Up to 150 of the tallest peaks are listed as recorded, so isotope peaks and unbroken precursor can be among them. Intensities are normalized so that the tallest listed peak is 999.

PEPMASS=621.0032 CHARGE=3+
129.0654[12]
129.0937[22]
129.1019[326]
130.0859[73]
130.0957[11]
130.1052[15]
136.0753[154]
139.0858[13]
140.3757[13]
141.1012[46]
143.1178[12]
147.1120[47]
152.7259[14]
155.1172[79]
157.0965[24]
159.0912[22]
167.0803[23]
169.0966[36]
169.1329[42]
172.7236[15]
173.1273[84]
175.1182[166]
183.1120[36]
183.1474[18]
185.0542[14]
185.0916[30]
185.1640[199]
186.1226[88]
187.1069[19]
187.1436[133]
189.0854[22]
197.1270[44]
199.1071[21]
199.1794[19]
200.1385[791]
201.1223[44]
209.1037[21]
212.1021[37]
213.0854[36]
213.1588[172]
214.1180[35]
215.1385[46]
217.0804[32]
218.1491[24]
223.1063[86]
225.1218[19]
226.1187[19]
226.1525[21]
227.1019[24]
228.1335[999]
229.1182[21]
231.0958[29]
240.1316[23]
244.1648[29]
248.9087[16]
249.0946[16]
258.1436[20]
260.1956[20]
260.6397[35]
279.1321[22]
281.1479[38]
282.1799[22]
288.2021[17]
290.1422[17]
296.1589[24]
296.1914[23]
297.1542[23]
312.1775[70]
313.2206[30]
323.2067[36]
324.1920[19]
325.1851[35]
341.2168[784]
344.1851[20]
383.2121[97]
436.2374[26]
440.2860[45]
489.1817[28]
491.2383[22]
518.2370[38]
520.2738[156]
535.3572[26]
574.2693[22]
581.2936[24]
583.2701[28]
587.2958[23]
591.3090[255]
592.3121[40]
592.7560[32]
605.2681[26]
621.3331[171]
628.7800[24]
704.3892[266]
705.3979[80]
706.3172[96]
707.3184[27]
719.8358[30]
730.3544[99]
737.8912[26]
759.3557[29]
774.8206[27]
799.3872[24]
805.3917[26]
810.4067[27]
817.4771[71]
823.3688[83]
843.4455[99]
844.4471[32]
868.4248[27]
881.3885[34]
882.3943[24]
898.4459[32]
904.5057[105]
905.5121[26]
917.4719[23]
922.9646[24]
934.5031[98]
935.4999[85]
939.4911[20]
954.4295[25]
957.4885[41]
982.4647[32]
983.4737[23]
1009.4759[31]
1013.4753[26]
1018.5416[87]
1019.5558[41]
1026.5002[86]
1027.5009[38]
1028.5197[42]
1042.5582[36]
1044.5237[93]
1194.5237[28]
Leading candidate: KLTEEELNSLIAHAHR
Confidence: 99%
Mods: none
Molecular formula: C80H133N25O26
Share of listed intensity explained: 23%
Bonds covered: 11 of 15
Source protein: MICOS complex subunit MIC60 (MEDL_49631, A0A8S3TUH2)
Fragment assignments:
704.3892 y_6
591.3090 y_5
175.1182 y_1
520.2738 y_4
904.5057 y_8
730.3544 b_6
843.4455 b_7
383.2121 y_3
1044.5237 b_9
1018.5416 y_9
1026.5002 b_9-H2O
705.3979 y_6 isotope
817.4771 y_7
312.1775 y_2
957.4885 b_8
592.3121 y_5 isotope
1027.5009 b_9-H2O isotope
260.6397 y_4 2+
844.4471 b_7 isotope
489.1817 int(TEEE)
810.4067 y_14 2+
905.5121 y_8 isotope
296.1589 y_5 2+
939.4911 b_8-H2O
344.1851 y_6-NH3 2+

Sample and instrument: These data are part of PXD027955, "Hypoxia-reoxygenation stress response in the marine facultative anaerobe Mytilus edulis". Species: Mytilus edulis. The digesting enzyme was trypsin. Spectra from Q Exactive.